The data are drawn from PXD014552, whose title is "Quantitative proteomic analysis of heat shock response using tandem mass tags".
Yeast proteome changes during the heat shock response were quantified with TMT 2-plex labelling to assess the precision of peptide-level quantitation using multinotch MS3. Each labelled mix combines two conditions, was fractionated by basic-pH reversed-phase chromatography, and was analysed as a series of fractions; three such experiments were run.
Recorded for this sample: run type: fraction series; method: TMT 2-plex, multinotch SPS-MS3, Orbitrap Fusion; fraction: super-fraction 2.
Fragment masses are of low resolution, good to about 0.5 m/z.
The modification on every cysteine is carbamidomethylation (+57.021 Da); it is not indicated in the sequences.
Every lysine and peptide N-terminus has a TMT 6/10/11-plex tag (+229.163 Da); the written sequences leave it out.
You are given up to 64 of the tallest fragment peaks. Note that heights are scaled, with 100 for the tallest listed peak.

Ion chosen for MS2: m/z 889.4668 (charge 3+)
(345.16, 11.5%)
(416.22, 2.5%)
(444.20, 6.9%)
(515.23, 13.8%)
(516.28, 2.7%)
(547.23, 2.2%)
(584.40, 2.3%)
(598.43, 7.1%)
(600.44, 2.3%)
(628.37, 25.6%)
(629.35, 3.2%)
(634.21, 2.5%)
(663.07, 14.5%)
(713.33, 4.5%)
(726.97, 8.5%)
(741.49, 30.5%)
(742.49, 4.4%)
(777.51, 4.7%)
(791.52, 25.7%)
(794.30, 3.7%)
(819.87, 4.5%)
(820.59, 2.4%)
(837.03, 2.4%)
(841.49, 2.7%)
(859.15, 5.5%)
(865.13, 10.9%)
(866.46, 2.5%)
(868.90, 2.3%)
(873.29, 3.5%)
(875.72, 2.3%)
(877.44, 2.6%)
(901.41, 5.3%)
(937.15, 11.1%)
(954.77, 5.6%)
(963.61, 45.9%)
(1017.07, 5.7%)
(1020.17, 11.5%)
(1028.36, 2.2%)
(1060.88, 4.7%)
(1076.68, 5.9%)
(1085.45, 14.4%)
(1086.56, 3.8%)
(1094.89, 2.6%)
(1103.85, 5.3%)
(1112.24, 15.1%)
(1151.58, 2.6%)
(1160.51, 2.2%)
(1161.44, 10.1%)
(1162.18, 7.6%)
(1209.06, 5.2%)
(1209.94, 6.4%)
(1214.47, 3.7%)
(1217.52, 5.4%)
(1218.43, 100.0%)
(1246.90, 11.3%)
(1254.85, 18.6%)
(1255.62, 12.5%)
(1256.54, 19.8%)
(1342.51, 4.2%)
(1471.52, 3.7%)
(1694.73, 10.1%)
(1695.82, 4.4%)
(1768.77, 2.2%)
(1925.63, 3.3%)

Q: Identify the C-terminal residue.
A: Arginine, i.e. R.

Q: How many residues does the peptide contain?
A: The peptide has 20 residues.

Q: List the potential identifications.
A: {"DVALLPKEQEGYACSSIDGR": "99%"}

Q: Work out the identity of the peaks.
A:
  345.16 b1
  416.22 a2
  444.20 b2
  515.23 b3
  516.28 b3 13C
  547.23 y5
  598.43 b7²⁺
  628.37 b4
  629.35 b4 13C
  634.21 y6
  663.07 b8²⁺
  726.97 b9²⁺
  741.49 b5
  742.49 b5 13C
  791.52 b10²⁺
  794.30 y7
  819.87 b11²⁺
  901.41 b12²⁺
  937.15 b13²⁺
  963.61 y15²⁺
  1017.07 b14²⁺
  1020.17 y16²⁺
  1028.36 y9
  1076.68 y17²⁺
  1085.45 y10
  1086.56 y10 13C
  1112.24 y18²⁺
  1151.58 b17-H2O²⁺
  1160.51 b17²⁺
  1161.44 y19²⁺
  1209.06 b18-H2O²⁺
  1214.47 y11
  1218.43 b18²⁺
  1246.90 b19²⁺
  1342.51 y12
  1471.52 y13

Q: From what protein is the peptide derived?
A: Spindle assembly checkpoint protein BUB3 (BUB3, P26449), residues 198 to 217.

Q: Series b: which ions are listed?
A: b1, b2, b3, b4, b5, b7, b8, b9, b10, b11, b12, b13, b14, b17, b18 and b19.

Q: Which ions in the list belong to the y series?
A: y5, y6, y7, y9, y10, y11, y12, y13, y15, y16, y17, y18 and y19.